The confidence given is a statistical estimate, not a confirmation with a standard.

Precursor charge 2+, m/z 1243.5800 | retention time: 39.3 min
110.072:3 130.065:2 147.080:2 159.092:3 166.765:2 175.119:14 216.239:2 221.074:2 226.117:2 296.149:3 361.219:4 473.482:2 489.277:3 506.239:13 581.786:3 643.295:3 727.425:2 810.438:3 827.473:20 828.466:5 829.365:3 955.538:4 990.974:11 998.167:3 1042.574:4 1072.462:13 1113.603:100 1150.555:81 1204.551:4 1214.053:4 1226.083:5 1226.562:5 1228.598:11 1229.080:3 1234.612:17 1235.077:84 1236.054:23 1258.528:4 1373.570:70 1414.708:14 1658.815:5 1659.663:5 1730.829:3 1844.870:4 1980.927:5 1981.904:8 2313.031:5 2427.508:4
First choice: GEYRHWNEWDASQPQLQSVR (confidence 99%)
Modified residues: none
Elemental formula: C109H156N34O34
Error: -2.8 ppm
Share of listed intensity explained: 78%
Bond coverage: 13 of 19
From protein: Beta-crystallin B3 (CRYBB3, P26998)
Precursor neutral mass: 2485.145 Da
Fragment ions:
175.12  y1
361.22  y3
489.28  y4
827.47  y7
955.54  y8
1042.57  y9
1113.60  y10
1414.71  y12
1980.93  y16
990.97  y16++
1150.56  y18++
506.24  b4
643.30  b5
829.37  b6
1072.46  b8
1258.53  b9
1373.57  b10
810.44  y7-NH3
1235.08  parent-NH3++
226.12  QP internal
110.07  H immonium
159.09  W immonium

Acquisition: The analysed material came from Homo sapiens. Proteins were subjected to digestion with trypsin. The method of fragmentation was HCD.